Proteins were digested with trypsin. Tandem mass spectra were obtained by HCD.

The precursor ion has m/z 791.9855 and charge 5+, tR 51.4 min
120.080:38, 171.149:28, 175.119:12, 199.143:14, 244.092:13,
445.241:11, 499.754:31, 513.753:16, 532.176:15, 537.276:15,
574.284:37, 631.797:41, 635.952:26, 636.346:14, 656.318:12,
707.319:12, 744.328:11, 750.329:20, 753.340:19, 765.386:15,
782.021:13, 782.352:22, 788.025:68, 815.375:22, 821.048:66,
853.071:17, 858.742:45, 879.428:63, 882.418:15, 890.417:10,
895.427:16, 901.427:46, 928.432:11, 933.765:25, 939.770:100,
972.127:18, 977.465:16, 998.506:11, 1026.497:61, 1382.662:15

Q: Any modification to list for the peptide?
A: Negative.

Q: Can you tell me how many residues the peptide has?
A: A total of 34 residues.

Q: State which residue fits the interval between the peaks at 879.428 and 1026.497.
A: The distance between the peaks is 147.069, which fits the residue mass of phenylalanine (F), 147.068.

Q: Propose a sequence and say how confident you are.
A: VVNSHVENFLDGALVLEVDERDQDDEEARREMAR
Confidence: almost certain
Lower-ranked matches: nothing close

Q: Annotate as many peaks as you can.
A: {"y24^3": 939.770, "y19^3": 788.025, "y20^3": 821.048, "b8": 879.428, "b9": 1026.497, "y23^3": 901.427, "y21^3": 858.742, "y10^2": 631.797, "imm F": 120.080, "y9^2": 574.284, "a2": 171.149, "y15^3": 635.952, "y18^3": 750.329, "y12^2": 753.340, "b9^2": 513.753, "y25^3": 977.465, "y22^3": 882.418, "b7": 765.386, "b5": 537.276, "b13": 1382.662, "b2": 199.143, "b6": 636.346, "EN internal": 244.092, "y17^3": 707.319, "b12^2": 656.318, "y1": 175.119, "a9": 998.506, "y12-H2O^2": 744.328, "y7^2": 445.241}